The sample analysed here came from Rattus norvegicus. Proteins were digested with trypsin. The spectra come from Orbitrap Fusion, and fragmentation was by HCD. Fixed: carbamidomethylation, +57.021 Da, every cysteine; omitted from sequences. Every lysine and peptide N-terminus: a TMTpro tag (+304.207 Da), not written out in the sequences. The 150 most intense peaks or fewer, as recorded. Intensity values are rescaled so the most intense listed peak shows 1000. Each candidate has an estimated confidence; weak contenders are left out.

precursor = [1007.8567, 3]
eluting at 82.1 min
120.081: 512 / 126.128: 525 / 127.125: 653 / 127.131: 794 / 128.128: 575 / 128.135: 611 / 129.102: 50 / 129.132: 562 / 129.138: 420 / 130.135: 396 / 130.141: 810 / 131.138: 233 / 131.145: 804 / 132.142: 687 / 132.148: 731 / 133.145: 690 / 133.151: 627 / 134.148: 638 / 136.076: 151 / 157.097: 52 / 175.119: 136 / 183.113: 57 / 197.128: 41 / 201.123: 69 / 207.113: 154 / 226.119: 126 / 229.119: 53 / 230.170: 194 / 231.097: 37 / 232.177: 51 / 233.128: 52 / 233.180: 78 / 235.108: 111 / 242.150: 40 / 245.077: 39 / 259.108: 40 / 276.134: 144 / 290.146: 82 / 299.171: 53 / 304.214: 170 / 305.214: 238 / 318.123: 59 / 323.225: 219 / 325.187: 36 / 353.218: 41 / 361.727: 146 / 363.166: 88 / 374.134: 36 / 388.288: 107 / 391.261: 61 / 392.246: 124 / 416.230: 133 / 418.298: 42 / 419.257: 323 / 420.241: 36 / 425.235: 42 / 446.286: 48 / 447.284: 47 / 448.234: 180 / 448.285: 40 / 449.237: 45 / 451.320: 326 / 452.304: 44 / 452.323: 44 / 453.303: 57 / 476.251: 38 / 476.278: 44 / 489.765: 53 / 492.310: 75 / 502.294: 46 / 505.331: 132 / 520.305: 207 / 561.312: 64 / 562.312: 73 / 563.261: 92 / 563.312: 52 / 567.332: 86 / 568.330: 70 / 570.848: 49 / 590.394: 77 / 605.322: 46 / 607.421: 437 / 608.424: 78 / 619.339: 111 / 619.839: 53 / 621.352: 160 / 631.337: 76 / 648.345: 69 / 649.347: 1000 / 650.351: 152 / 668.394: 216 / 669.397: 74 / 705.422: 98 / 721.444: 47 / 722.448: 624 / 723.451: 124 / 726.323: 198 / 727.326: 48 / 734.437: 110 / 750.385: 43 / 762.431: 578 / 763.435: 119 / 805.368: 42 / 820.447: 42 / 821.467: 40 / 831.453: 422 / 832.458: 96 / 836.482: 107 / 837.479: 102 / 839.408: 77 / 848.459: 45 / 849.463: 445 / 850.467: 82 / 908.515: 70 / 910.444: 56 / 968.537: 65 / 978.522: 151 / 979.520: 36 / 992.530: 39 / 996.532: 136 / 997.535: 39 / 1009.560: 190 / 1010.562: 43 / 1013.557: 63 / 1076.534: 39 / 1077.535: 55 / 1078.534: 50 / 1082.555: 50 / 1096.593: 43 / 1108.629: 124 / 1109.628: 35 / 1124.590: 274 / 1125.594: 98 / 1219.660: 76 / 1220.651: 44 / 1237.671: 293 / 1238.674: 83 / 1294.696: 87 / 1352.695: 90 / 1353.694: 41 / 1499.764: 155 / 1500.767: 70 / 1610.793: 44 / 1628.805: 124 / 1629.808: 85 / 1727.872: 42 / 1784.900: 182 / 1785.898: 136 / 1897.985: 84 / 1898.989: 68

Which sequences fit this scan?
NTEISFQLGVEFDEVTADDRK - 99%

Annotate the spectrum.
y1 at 451.320 | y2 at 607.421 | y2^2 at 304.214 | y3 at 722.448 | y3^2 at 361.727 | y5 at 908.515 | y6 at 1009.560 | y7 at 1108.629 | y8^2 at 619.339 | y9 at 1352.695 | y10 at 1499.764 | y10^2 at 750.385 | y11 at 1628.805 | y12 at 1727.872 | y14 at 1897.985 | b1 at 419.257 | b2 at 520.305 | b3 at 649.347 | b4 at 762.431 | b5 at 849.463 | b6 at 996.532 | b7 at 1124.590 | b8 at 1237.671 | b9 at 1294.696 | b13 at 1784.900 | y2-NH3 at 590.394 | y3-NH3 at 705.422 | y3-NH3^2 at 353.218 | y4-NH3 at 820.447 | y6-NH3 at 992.530 | y11-H2O at 1610.793 | b2-H2O at 502.294 | b3-H2O at 631.337 | b5-H2O at 831.453 | b6-H2O at 978.522 | b8-H2O at 1219.660 | a1 at 391.261 | a2 at 492.310 | a3 at 621.352 | a4 at 734.437 | a5 at 821.467 | a6 at 968.537 | a7 at 1096.593 | int. GV-CO at 129.102 | int. GV at 157.097 | int. IS-H2O at 183.113 | int. IS at 201.123 | int. SF-CO at 207.113 | int. VE at 229.119 | int. TE at 231.097 | int. SF at 235.108 | int. QL at 242.150 | int. DE at 245.077 | int. FQ at 276.134 | int. QLG at 299.171 | int. SFQ at 363.166 | int. ISFQ at 476.251 | Imm-F at 120.081 | whole tag at 305.214 | tag reporter at 126.128 | tag reporter at 127.125 | tag reporter at 127.131 | tag reporter at 128.128 | tag reporter at 128.135 | tag reporter at 129.132 | tag reporter at 129.138 | tag reporter at 130.135 | tag reporter at 130.141 | tag reporter at 131.138 | tag reporter at 131.145 | tag reporter at 132.142 | tag reporter at 132.148 | tag reporter at 133.145 | tag reporter at 133.151 | tag reporter at 134.148 | y1 13C at 452.323 | y2 13C at 608.424 | y8^2 13C at 619.839 | b3 13C at 650.351 | y3 13C at 723.451 | b4 13C at 763.435 | b5-H2O 13C at 832.458 | b5 13C at 850.467 | b6-H2O 13C at 979.520 | b6 13C at 997.535 | y6 13C at 1010.562 | y7 13C at 1109.628 | b7 13C at 1125.594 | b8 13C at 1238.674 | y9 13C at 1353.694 | y10 13C at 1500.767 | y11 13C at 1629.808 | b13 13C at 1785.898 | y14 13C at 1898.989

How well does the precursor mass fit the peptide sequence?
theoretical_mz=1007.8602; error=-3.5 ppm.

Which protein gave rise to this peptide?
Fatty acid-binding protein, heart (Fabp3, P07483), residues 60 to 80.

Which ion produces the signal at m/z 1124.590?
The m/z 1124.590 peak is b7, meaning the first 7 residues (NTEISFQ), charge 1+.